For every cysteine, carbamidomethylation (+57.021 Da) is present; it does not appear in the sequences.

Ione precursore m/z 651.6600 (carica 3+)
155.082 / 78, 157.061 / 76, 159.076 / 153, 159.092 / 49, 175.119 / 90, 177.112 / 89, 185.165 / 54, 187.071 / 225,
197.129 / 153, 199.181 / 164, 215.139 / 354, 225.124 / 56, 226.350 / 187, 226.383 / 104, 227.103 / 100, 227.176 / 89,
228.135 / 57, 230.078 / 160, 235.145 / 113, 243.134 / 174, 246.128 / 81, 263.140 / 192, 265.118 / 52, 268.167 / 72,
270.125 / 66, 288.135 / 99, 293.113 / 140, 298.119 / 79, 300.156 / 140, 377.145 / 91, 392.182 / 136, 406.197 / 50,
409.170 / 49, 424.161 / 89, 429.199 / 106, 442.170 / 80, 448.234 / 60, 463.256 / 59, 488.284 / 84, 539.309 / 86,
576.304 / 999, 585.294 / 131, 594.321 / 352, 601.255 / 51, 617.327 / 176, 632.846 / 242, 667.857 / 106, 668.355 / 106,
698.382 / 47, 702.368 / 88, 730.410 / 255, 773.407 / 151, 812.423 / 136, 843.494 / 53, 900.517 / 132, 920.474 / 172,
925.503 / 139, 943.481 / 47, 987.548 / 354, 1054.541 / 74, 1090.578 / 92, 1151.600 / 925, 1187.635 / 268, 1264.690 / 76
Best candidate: EIDNFFPGLFAYHNIR, probability 0.99
Molecular formula: C93H129N23O24
Calculated monoisotopic mass: 1951.9581 Da
Error: +0.0 ppm
Bond coverage: 9 of 15
From protein: Protein phosphatase Slingshot homolog 1 (SSH1, Q8WYL5)
Protein positions: 344-359
Species: Homo sapiens
Identified fragments:
y1 +R: 175.12
y4 +HNI: 539.31
y5 +Y: 702.37
y6 +A: 773.41
y7 +F: 920.47
y9 +GL: 1090.58
y10 +P: 1187.64
y10 2+: 594.32
y11 2+ +F: 667.86
b2 +EI: 243.13
b2-H2O: 225.12
b5-H2O: 601.26
a2: 215.14
internal PGL: 268.17
internal DNF: 377.15
y11 2+ isotope: 668.36
Probably co-isolated: EWSGLLEELAR/2 at m/z 651.84, with y4 488.28, y5 617.33, y6 730.41, y7 843.49, y8 900.52, y9 987.55

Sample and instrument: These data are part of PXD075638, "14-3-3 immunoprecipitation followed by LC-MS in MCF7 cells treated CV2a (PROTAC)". The sample under study is from Homo sapiens. The peptides come from proteins digested with trypsin. Run on Orbitrap Exploris 480, fragmented with HCD.